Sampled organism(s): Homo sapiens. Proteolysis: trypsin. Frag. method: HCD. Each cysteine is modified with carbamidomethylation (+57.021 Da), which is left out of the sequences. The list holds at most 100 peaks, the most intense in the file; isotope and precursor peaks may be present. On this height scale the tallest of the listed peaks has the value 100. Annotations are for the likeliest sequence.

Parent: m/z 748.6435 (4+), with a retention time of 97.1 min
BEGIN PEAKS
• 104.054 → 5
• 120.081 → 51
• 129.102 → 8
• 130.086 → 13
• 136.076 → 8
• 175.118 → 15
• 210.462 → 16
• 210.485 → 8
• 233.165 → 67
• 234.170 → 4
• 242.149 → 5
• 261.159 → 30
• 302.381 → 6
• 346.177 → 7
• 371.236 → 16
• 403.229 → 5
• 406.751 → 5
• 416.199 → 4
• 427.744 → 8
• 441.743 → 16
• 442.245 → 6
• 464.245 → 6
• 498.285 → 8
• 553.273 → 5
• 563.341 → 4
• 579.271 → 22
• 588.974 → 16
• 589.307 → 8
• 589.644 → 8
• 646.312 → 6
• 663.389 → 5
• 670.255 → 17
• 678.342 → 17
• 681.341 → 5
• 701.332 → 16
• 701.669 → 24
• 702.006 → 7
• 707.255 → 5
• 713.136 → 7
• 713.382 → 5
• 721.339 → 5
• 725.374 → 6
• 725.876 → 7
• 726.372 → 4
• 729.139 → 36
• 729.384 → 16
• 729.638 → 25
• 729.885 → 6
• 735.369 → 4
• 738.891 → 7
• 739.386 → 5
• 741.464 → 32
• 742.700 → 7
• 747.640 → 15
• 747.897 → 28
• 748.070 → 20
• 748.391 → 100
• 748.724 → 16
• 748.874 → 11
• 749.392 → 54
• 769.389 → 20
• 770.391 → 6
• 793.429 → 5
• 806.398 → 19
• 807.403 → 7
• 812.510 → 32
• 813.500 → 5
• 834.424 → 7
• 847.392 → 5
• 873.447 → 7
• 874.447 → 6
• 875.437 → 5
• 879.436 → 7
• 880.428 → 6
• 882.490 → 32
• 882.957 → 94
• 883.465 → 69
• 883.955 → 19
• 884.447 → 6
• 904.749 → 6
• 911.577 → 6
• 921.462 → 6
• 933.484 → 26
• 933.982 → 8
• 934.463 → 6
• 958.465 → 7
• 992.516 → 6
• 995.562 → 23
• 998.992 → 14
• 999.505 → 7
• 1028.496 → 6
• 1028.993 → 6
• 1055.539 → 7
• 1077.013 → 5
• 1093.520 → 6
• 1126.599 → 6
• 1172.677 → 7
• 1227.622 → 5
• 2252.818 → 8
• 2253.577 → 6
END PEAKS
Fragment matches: 175.118 = y1 +R, 741.464 = y6, 371.236 = y6++, 812.510 = y7 +A, 406.751 = y7++, 911.577 = y8 +V, 1172.677 = y10 +NF, 834.424 = y14++, 882.957 = y15++ +P, 588.974 = y15+++, 933.484 = y16++ +T, 998.992 = y17++ +M, 1055.539 = y18++ +L, 242.149 = b2 +QL, 769.389 = b7, 882.490 = b8 +L, 441.743 = b8++, 995.562 = b9 +L, 498.285 = b9++, 1126.599 = b10 +M, 958.465 = b17-H2O++, 346.177 = internal LMT, 104.054 = Imm-M, 120.081 = Imm-F, 136.076 = Imm-Y, 442.245 = b8++ isotope, 589.307 = y15+++ isotope, 589.644 = y15+++ 2nd isotope, 770.391 = b7 isotope, 883.465 = y15++ isotope, 933.982 = y16++ isotope
ID: QLRAENGLLMTPCYTANFVAPEVLKR
Est. probability: 0.90
Competing matches: none in contention
Molecular formula: C132H215N37O38S2 | Calculated monoisotopic mass: 2990.5470 Da | Precursor mass error: -0.7 ppm | Explained intensity: 40% | Bonds covered: 12 of 25